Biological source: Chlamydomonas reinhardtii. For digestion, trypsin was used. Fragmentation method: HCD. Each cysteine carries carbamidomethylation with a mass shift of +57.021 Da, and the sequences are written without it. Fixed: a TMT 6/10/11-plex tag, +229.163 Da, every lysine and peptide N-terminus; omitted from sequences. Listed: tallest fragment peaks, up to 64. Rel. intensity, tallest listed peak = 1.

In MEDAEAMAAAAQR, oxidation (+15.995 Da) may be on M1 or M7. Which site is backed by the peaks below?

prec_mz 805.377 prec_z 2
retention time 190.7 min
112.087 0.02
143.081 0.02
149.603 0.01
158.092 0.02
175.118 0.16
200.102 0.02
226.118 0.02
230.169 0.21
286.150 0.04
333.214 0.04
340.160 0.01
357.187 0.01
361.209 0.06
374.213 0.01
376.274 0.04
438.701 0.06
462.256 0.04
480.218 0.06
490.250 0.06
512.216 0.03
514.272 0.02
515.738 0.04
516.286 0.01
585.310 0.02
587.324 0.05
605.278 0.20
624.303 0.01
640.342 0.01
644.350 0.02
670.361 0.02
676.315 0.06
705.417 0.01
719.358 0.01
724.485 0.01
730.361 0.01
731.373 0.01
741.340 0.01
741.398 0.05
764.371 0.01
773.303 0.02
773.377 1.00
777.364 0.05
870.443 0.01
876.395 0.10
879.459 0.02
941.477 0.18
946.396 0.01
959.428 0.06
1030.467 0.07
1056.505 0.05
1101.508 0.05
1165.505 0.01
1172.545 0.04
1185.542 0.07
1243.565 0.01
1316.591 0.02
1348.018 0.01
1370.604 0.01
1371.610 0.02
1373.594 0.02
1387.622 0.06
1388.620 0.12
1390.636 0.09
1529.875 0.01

The site of modification is M7; the peptide is MEDAEAM(ox)AAAAQR. A modification at M7 accounts for b1 at 361.209, b3 at 605.278 and b6 at 876.395, whereas one at M1 does not.

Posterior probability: 99%
Labelled peaks: 175.12: y1, 374.21: y3, 516.29: y5, 587.32: y6, 361.21: b1, 490.25: b2, 605.28: b3, 676.32: b4, 876.40: b6, 1165.51: b9, 158.09: y1-17, 286.15: y2-17, 357.19: y3-17, 670.36: y7-64, 741.40: y8-64, 870.44: y9-64, 941.48: y10-64, 1056.51: y11-64, 1185.54: y12-64, 959.43: b7-64, 1030.47: b8-64, 1101.51: b9-64, 1172.55: b10-64, 333.21: a1, 462.26: a2, 773.38: prec-64^2, 112.09: Imm-R-17, 230.17: cleaved tag